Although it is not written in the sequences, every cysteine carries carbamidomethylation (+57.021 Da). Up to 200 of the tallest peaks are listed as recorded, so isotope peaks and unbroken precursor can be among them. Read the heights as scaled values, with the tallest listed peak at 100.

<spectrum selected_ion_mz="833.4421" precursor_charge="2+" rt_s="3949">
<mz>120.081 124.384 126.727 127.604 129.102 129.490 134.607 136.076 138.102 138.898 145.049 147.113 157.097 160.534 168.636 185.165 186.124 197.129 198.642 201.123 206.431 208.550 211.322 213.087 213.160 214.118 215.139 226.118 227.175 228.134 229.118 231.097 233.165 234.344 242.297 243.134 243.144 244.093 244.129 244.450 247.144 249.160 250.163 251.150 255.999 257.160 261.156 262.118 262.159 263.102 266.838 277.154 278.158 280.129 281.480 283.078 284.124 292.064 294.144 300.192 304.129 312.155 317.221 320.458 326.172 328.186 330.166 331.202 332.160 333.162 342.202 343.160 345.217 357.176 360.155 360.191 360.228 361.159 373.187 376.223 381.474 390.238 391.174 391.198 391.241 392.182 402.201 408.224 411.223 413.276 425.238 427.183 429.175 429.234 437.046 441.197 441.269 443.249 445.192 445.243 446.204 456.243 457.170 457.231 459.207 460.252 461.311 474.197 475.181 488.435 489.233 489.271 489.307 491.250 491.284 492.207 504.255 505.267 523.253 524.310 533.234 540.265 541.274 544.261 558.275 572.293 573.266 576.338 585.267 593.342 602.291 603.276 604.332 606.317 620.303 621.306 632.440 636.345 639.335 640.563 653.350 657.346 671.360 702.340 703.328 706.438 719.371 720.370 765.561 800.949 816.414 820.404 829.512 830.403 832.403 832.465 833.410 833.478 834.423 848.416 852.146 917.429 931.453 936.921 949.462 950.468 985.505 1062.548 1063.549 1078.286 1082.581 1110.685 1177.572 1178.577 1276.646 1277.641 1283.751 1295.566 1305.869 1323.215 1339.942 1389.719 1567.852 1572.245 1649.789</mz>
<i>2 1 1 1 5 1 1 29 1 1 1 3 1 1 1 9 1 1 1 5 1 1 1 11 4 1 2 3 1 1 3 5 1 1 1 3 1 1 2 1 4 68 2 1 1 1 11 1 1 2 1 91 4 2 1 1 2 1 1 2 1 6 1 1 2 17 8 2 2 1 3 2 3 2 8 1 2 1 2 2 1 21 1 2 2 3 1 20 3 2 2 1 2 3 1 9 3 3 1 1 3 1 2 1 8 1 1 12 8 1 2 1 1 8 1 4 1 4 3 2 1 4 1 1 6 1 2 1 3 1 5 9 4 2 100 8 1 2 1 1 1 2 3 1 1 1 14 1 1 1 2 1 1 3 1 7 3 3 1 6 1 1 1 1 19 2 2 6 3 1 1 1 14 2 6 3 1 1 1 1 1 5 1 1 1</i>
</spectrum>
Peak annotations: 147.11 [y1 +K], 261.16 [y2 +N], 408.22 [y3 +F], 523.25 [y4 +D], 620.30 [y5 +P], 719.37 [y6 +V], 848.42 [y7 +E], 949.46 [y8 +T], 1062.55 [y9 +I], 1177.57 [y10 +D], 1276.65 [y11 +V], 1389.72 [y12 +L], 277.15 [b2 +IY], 390.24 [b3 +L], 489.31 [b4 +V], 604.33 [b5 +D], 129.10 [y1-H2O], 243.14 [y2-H2O], 244.13 [y2-NH3], 391.20 [y3-NH3], 602.29 [y5-H2O], 603.28 [y5-NH3], 702.34 [y6-NH3], 830.40 [y7-H2O], 931.45 [y8-H2O], 249.16 [a2], 461.31 [a4], 576.34 [a5], 185.17 [LV-CO internal], 197.13 [VP internal], 201.12 [DI-CO internal], 213.09 [PD internal], 213.16 [LV internal], 215.14 [IT internal], 229.12 [DI internal], 231.10 [TE internal], 262.12 [FN internal], 263.10 [DF internal], 312.16 [VPD internal], 326.17 [EVP internal], 328.19 [LVD internal], 330.17 [DIT internal], 360.16 [PDF internal], 376.22 [YLV internal], 429.23 [VDIT internal], 441.20 [EVPD internal], 441.27 [LVDI internal], 443.25 [ITEV internal], 459.21 [DITE internal], 474.20 [PDFN internal], 491.25 [YLVD internal], 120.08 [immonium F], 136.08 [immonium Y], 250.16 [a2 isotope], 262.16 [y2 isotope], 278.16 [b2 isotope], 361.16 [PDF internal isotope], 391.24 [b3 isotope], 621.31 [y5 isotope], 720.37 [y6 isotope], 950.47 [y8 isotope], 1063.55 [y9 isotope], 1178.58 [y10 isotope], 1277.64 [y11 isotope]
Ranking: {"IYLVDITEVPDFNK": "very strong"}
Modifications: none | Formula: C78H120N16O24 | Calculated monoisotopic mass: 1664.8661 Da | Cleavages seen: 12 of 13 | Source protein: Thioredoxin-like protein 4A (TXNL4A, P83876) | Taxon: Homo sapiens | Residues whose order the peaks leave open: I1-Y2

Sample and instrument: This sample is of Homo sapiens origin. The sample: clinical group: histologically normal; time: adult; material: CD4+ T cells; extract: basic reversed-phase peptide fractionation; method: basic reversed-phase fractionation, LTQ Orbitrap Elite; fraction: 15. Frag. method: HCD.